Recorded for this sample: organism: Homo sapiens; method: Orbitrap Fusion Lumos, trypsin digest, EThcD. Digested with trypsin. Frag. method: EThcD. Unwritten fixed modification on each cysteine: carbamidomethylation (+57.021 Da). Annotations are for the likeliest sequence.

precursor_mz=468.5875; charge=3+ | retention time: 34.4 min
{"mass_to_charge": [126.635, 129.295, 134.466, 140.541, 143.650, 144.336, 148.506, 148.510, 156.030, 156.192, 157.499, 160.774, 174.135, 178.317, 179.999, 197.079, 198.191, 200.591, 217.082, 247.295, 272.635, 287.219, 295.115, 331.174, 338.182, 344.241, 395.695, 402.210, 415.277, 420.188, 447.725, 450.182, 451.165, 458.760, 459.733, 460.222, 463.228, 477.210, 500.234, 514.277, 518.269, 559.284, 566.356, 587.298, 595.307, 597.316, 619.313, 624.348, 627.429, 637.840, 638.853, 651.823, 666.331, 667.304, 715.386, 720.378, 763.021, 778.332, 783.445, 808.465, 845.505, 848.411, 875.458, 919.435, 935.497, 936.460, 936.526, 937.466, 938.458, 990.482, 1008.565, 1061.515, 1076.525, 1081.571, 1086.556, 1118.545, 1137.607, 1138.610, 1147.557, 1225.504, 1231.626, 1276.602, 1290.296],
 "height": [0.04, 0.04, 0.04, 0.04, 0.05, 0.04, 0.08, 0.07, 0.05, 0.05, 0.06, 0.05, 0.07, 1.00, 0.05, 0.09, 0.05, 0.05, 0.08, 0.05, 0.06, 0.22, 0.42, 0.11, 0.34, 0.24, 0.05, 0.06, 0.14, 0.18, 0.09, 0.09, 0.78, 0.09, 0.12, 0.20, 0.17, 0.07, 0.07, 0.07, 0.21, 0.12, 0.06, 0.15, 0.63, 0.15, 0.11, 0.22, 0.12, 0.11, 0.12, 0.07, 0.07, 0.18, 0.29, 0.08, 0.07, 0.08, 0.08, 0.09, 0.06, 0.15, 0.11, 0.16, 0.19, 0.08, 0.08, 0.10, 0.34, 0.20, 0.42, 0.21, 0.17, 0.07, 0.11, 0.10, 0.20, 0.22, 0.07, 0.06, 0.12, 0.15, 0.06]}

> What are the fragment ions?
z6 778.332
z8 990.482
z9 1061.515
z10 1118.545
z11 1231.626
c1 174.135
c2 287.219
c3 344.241
c4 415.277
c6 627.429
c8 845.505
c9 1008.565
c10 1137.607
c11^2 637.840
c10+i 1138.610

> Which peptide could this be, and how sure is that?
RLGALVAM(+15.99)YEHK, 99%